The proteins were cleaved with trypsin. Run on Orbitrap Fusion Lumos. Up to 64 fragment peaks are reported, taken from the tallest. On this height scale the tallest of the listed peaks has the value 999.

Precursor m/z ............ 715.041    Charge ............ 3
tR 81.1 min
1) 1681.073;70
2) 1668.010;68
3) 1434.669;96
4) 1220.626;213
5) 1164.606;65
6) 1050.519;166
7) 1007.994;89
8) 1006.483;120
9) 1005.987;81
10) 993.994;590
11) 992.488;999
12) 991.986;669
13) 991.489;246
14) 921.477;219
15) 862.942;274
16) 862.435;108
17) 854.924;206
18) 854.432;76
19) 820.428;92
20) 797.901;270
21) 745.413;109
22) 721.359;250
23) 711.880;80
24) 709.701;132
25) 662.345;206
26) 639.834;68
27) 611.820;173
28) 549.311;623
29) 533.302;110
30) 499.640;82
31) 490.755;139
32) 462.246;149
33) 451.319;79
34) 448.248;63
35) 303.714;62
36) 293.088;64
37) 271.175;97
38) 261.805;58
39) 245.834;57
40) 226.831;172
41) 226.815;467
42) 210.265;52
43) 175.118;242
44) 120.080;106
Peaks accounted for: 175.12 [y1], 549.31 [y4], 721.36 [y6], 820.43 [y7], 921.48 [y8], 1050.52 [y9], 1220.63 [y11], 862.44 [y15^2], 462.25 [b5^2], 490.76 [b6^2], 611.82 [b8^2], 662.35 [b9^2], 711.88 [b10^2], 797.90 [b12^2], 854.92 [b13^2], 271.18 [y2-NH3], 120.08 [imm(F)]
Leading candidate: [TMTpro]-DRFAEGLETVGDNFLR
Match confidence: firm
Molecular formula: C88[13C]7H148N24[15N]2O30 | Share of listed intensity explained: 40% | Backbone bonds with an ion: 10 of 15 | Measured neutral mass: 2142.101 Da | Stretches of unproven order: R2-E5, G11-D12, F14-L15